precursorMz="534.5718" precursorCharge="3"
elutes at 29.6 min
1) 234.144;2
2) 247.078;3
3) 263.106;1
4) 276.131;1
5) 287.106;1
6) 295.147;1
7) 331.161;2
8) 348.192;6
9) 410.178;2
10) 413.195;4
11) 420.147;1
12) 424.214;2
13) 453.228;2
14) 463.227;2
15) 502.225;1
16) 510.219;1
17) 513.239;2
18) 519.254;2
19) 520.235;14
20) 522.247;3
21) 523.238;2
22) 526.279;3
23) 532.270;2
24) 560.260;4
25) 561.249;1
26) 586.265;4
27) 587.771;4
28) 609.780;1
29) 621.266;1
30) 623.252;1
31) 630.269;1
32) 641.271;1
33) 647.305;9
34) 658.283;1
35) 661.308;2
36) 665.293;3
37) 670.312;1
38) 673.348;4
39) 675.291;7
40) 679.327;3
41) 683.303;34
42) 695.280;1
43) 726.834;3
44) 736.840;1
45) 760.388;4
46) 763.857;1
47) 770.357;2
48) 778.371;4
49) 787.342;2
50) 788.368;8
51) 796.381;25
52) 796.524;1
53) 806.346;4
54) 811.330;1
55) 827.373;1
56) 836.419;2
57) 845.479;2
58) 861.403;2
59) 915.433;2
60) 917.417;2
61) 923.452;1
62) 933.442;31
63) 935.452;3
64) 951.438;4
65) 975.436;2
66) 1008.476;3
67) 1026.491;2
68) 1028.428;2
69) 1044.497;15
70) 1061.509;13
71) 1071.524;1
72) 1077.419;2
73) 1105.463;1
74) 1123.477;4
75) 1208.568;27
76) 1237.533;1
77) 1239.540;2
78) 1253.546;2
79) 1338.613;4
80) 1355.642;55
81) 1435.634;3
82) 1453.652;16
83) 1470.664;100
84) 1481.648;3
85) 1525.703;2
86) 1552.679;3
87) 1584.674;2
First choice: MDFFQHLYGDNSK
Match confidence: 0.99
Bonds covered: 10 of 12
Assigned peaks:
234.144 y2+
247.078 b2+
331.161 y3-NH3+
348.192 y3+
413.195 int FQH
502.225 y5-H2O+
520.235 y5+
522.247 y9-H2O++
526.279 int FQHL
560.260 int FFQH
561.249 b9-H2O++
665.293 y6-H2O+
683.303 y6+
726.834 y12-H2O++
778.371 y7-H2O+
796.381 y7+
915.433 y8-H2O+
933.442 y8+
1061.509 y9+
1208.568 y10+
1338.613 y11-NH3+
1355.642 y11+
1453.652 y12-NH3+
1470.664 y12+

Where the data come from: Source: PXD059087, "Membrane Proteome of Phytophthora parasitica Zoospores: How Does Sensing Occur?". Organism(s): Phytophthora nicotianae. The sample: material: zoospore flagella membrane fraction; time: zoospore stage; medium: V8 liquid medium, then 2% water agar for 7 days, zoospores released in water; extract: membrane-enriched (Mem-PER), SDS-PAGE gel band in-gel tryptic digest. For digestion, trypsin was used. Recorded on timsTOF Pro.